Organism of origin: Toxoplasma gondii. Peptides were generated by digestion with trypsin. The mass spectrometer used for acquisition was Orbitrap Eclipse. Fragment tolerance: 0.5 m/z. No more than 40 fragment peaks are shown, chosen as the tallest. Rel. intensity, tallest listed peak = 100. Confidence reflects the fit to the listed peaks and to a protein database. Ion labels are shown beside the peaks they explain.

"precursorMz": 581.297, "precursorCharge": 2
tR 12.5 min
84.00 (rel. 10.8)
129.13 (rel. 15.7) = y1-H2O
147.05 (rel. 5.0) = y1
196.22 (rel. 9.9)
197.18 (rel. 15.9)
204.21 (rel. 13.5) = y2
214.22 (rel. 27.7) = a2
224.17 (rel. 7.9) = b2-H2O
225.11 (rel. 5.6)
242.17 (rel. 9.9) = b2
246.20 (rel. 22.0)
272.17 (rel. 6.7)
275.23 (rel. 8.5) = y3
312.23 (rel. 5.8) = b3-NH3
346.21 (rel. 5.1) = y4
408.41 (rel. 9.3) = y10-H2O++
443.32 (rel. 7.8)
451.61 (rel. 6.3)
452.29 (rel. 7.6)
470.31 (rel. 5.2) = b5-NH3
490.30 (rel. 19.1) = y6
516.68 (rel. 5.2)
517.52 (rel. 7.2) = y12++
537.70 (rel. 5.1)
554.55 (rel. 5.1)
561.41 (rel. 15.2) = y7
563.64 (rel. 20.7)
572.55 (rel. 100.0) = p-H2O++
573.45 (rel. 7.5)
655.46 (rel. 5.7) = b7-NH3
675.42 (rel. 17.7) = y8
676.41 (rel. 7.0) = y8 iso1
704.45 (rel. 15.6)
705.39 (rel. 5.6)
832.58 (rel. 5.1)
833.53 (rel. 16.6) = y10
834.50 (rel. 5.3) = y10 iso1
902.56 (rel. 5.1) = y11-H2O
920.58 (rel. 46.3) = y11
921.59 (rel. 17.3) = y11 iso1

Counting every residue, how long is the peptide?
Its length is 13 residues.

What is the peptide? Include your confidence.
QLSGTNAGSAAGK [very high, 99%]

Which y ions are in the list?
y1, y2, y3, y4, y6, y7, y8, y10, y11 and y12.

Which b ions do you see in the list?
b2.